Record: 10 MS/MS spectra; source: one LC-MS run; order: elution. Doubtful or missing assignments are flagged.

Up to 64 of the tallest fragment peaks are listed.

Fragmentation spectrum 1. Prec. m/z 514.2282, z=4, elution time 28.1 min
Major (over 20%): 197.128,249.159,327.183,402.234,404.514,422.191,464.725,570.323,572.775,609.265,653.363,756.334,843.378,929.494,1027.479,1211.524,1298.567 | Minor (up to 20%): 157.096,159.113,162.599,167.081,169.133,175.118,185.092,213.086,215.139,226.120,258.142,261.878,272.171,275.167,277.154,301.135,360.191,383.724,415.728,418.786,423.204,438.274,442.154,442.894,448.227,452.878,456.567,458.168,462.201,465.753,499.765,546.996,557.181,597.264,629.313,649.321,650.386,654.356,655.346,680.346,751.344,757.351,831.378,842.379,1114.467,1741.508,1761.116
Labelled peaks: y2-18 = 258.142, y10^3+ = 404.514, b7^2+ = 422.191, internal PDND = 442.154, b4 = 462.201, internal PDNDD = 557.181, y10-18^2+ = 597.264, b5 = 609.265, y5 = 655.346, b6 = 756.334, b7 = 843.378, y9 = 1114.467, y10 = 1211.524, y11 = 1298.567
Peptide: KMSDFFSPDNDDHKNEK, probable
Theoretical neutral mass: 2052.8847 Da; Order not fixed by the main ion series: K1-D4, D9-D12, H13-K17

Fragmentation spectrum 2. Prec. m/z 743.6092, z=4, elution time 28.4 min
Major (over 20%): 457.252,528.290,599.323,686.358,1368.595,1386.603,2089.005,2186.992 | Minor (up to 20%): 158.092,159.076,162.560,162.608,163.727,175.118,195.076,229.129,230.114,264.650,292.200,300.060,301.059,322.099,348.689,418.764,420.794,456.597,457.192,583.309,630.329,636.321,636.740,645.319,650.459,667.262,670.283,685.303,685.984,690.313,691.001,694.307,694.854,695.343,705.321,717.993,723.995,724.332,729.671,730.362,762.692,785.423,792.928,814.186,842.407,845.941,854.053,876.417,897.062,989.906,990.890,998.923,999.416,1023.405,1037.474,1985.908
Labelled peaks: y1-17 = 158.092, internal SA = 159.076, y1 = 175.118, y4^2+ = 229.129, internal SAA = 230.114, y5^2+ = 264.650, y4 = 457.252, y5 = 528.290, b10^2+ = 583.309, y6 = 599.323, b5-17 = 630.329, y13^2+ = 645.319, y7 = 686.358, y14^2+ = 694.854, b20^3+ = 729.671, b21^3+ = 762.692, y8 = 785.423, b15-98^2+ = 792.928, b16-18^2+ = 876.417, b18 = 1985.908, b20-98 = 2089.005, b20 = 2186.992
Peptide: KYQNLPAGHRPGS[+79.9663]PVSTDSNVSAAPGQR, probable
Theoretical neutral mass: 2970.4097 Da; Order not fixed by the main ion series: K1-R10, P11-P14, S16-D18, S19-N20, P25-Q27

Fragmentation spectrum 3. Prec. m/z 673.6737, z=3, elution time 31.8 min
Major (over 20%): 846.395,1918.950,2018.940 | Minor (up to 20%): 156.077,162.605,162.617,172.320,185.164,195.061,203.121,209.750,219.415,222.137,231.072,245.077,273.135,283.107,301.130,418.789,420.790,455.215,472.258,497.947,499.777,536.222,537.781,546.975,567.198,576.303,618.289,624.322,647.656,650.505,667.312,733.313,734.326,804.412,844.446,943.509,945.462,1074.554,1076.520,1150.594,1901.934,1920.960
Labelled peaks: y5-17^2+ = 301.130, b8^2+ = 472.258, b9^2+ = 537.781, y5 = 618.289, y6 = 733.313, b7 = 844.446, y7 = 846.395, b8 = 943.509, y8 = 945.462, b9 = 1074.554, y9 = 1076.520
Peptide: LKKTEEDVMVLDDQNNK, probable
Theoretical neutral mass: 2017.9990 Da; Order not fixed by the main ion series: L1-D7, D13-K17

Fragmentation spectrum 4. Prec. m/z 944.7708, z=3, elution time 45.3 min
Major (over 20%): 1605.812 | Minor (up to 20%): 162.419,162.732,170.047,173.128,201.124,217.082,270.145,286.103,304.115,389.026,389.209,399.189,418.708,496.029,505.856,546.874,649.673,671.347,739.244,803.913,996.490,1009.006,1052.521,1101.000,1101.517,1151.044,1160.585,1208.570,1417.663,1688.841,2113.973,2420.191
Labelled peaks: internal SI-28 = 173.128, internal SI = 201.124, b2 = 217.082, b3-18 = 286.103, b3 = 304.115, y4 = 389.209, b4-18 = 399.189, y7 = 671.347, y21^2+ = 1101.000, y23^2+ = 1208.570, y15 = 1605.812, y16-98 = 1688.841, y20 = 2113.973
Peptide: SESISQSGAAQT[+79.9663]PPMQRPVEPQGGQGK, possible; else SESISQS[+79.9663]GAAQTPPMQRPVEPQGGQGK, unlikely

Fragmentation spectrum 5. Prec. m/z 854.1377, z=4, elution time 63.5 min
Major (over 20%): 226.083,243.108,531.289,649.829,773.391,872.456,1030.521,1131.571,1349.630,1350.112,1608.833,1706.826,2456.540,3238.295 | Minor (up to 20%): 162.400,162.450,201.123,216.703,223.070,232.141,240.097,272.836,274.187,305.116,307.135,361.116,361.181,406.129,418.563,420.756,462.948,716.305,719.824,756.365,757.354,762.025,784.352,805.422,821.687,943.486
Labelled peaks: internal VT = 201.123, b2-17 = 226.083, y2 = 232.141, b2 = 243.108, internal MDN = 361.116, y3 = 361.181, y5 = 531.289, b6 = 716.305, y7-17 = 756.365, y7 = 773.391, y8 = 872.456, y9 = 943.486, y10 = 1030.521, y11 = 1131.571, y26^2+ = 1349.630
Peptide: NQMDNIPEGDHGDQNKSDTSVTSAVNQGLEGR, probable
Theoretical neutral mass: 3412.5186 Da; Order not fixed by the main ion series: N1-Q2, M3-I6, P7-V21, N26-Q27, G28-L29, G31-R32

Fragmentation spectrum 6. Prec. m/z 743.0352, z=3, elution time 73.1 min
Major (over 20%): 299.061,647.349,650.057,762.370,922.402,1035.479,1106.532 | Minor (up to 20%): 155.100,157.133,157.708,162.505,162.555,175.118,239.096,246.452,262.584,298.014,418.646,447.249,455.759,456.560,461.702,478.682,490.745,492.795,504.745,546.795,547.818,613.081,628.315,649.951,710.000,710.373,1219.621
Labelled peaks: y1 = 175.118, b8-98^2+ = 455.759, y8^2+ = 461.702, b8^2+ = 504.745, b10-98^2+ = 547.818, y6 = 647.349, p-98^3+ = 710.373, y7 = 762.370, y8 = 922.402, y9 = 1035.479, y10 = 1106.532, y11 = 1219.621
Peptide: RVKS[+79.9663]TDQLLALC[+57.0215]DGNTLSR, possible; else RVKST[+79.9663]DQLLALC[+57.0215]DGNTLSR, unlikely

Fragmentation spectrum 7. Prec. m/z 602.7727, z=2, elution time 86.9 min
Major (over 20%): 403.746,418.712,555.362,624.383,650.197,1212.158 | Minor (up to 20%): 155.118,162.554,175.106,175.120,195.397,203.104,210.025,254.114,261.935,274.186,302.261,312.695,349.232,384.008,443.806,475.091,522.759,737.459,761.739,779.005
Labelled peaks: a2 = 175.106, y1 = 175.120, b2 = 203.104, y2 = 274.186, y6-98^2+ = 312.695, y5 = 555.362, y6-98 = 624.383, y7-98 = 737.459
Peptide: TTS[+79.9663]IS[+79.9663]PALVR, likely; else T[+79.9663]TSIS[+79.9663]PALVR, unlikely; else TT[+79.9663]SIS[+79.9663]PALVR, unlikely

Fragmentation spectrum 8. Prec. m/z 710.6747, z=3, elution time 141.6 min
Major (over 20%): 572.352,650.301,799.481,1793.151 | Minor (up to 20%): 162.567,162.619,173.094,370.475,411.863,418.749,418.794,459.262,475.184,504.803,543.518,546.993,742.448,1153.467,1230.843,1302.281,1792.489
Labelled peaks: y4 = 459.262, y5 = 572.352, y7 = 742.448, y8 = 799.481
Peptide: ENEMDENLEQVGGIIGNLR, possible

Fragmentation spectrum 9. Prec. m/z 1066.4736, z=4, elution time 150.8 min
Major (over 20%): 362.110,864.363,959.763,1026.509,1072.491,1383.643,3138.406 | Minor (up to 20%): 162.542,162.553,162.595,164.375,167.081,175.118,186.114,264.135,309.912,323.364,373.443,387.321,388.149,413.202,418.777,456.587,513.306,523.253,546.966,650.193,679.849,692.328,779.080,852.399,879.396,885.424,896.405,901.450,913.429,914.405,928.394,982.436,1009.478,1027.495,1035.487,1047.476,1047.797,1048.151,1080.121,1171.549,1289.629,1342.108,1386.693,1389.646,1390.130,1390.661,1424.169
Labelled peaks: y1 = 175.118, internal PPS[+79.9663] = 362.110, internal DSAN = 388.149, internal PSVE = 413.202, y5 = 513.306, y13^2+ = 692.328, b9-17 = 896.405, b9 = 913.429, b10-17 = 1009.478, b10 = 1026.509, y10 = 1072.491, y11 = 1171.549, b13-98 = 1289.629, y13 = 1383.643, b14-98 = 1386.693, y27-98^2+ = 1389.646, y26^2+ = 1390.130
Peptide: LPSVEDSANLPPS[+79.9663]PPPS[+79.9663]PAAEHFGPLDPDVGDEEEAGPLR, possible

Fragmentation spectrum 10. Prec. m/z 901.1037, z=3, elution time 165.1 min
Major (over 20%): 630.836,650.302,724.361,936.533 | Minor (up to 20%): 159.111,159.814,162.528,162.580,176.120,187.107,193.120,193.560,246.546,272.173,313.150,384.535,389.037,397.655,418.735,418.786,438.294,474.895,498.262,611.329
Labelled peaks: a2 = 159.111, b2 = 187.107, y2 = 272.173, y4 = 498.262, y6 = 724.361, y8 = 936.533
Peptide: SVATAPMT[+79.9663]PIVLT[+79.9663]PPEVIPEPEPR, unlikely; else SVAT[+79.9663]APMTPIVLT[+79.9663]PPEVIPEPEPR, unlikely

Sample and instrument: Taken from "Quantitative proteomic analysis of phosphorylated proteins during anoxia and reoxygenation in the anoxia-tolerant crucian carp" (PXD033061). The material is from Carassius carassius. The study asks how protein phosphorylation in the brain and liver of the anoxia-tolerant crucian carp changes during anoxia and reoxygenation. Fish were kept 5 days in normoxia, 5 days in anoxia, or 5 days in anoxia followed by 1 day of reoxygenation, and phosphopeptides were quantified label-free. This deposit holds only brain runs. Experimental condition: material: brain; extract: phosphopeptides (TiO2 enrichment). Proteolytic enzyme: trypsin. The measurements were made on Q Exactive.